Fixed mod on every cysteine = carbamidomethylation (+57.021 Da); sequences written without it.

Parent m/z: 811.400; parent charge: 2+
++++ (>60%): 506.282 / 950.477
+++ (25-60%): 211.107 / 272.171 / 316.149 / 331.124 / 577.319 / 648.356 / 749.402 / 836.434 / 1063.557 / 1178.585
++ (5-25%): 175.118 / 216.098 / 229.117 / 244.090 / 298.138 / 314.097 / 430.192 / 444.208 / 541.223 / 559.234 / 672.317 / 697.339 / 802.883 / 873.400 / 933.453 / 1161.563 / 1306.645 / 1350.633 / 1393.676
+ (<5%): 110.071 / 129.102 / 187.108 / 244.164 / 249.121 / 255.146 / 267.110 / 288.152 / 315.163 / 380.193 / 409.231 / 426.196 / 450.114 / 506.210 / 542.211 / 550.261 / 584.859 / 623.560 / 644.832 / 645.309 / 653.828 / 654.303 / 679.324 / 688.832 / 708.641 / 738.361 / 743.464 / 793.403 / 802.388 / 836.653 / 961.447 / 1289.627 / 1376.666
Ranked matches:
#1 [+42.0106]-SVSQDLNSTAAPHPR (prob. 99%)
PTMs: acetylation on the N-terminus; Molecular formula: C67H108N22O25; Explained intensity: 92%; Cleavages seen: 13 of 14; Taxon: Homo sapiens; Precursor neutral mass: 1620.785 Da
Fragment matches:
y1: 175.118
y2: 272.171
y3: 409.231
y4: 506.282
y5: 577.319
y6: 648.356
y7: 749.402
y8: 836.434
y9: 950.477
y10: 1063.557
y11: 1178.585
y12: 1306.645
y12 2+: 653.828
y13: 1393.676
y13 2+: 697.339
b2: 229.117
b3: 316.149
b4: 444.208
b5: 559.234
b6: 672.317
b8: 873.400
b13: 1350.633
y2-NH3: 255.146
y9-NH3: 933.453
y11-NH3: 1161.563
y12-NH3: 1289.627
y12-NH3 2+: 645.309
y13-NH3 2+: 688.832
y14-NH3 2+: 738.361
b2-H2O: 211.107
b3-H2O: 298.138
b4-H2O: 426.196
b5-H2O: 541.223
b5-NH3: 542.211
b6-H2O: 654.303
a3: 288.152
prec-H2O 2+: 802.388
prec-NH3 2+: 802.883
VS internal: 187.108
SQ internal: 216.098
QD internal: 244.090
VSQ internal: 315.163
SQD internal: 331.124
VSQD internal: 430.192
immonium H: 110.071

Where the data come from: Taxonomy: Homo sapiens. Fragmentation technique: HCD.